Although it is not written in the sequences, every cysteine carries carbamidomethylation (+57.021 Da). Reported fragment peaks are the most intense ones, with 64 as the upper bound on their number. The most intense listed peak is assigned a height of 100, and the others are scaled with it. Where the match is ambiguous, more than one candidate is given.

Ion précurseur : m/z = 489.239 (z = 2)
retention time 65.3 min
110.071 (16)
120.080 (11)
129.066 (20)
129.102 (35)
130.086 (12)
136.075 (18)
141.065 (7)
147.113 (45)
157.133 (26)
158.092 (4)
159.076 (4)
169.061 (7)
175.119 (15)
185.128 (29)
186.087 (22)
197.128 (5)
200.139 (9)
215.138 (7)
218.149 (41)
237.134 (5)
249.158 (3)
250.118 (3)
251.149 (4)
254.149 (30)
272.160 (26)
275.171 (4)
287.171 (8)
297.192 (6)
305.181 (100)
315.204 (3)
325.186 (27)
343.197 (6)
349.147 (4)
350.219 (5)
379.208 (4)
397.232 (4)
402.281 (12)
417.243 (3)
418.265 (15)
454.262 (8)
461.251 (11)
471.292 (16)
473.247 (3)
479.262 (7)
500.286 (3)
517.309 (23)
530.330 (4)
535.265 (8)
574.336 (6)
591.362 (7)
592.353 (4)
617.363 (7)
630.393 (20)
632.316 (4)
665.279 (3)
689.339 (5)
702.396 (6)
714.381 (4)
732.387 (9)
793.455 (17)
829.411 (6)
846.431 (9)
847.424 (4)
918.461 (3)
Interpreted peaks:
  175.12 y1
  417.24 y3
  530.33 y4
  617.36 y5
  732.39 y6
  846.43 y7
  158.09 y1-NH3
  714.38 y6-H2O
  829.41 y7-NH3
Best match: MNDSLLER [0.85]
Modifications: none
Chemical formula: C39H68N12O15S
Share of listed intensity explained: 7%
Protein: Mechanosensitive cation channel TMEM63A (Tmem63a, Q91YT8)
Location: 326-333
Observed mass: 976.463 Da
Residues the ladder does not order: L6-E7

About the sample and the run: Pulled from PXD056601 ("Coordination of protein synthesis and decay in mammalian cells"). The sample comes from Mus musculus. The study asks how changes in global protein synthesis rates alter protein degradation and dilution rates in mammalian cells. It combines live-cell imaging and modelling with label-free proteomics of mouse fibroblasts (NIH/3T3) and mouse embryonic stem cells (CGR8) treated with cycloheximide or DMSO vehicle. Enzyme: trypsin. Instrument used: Orbitrap Exploris 480. Fragmentation used: HCD.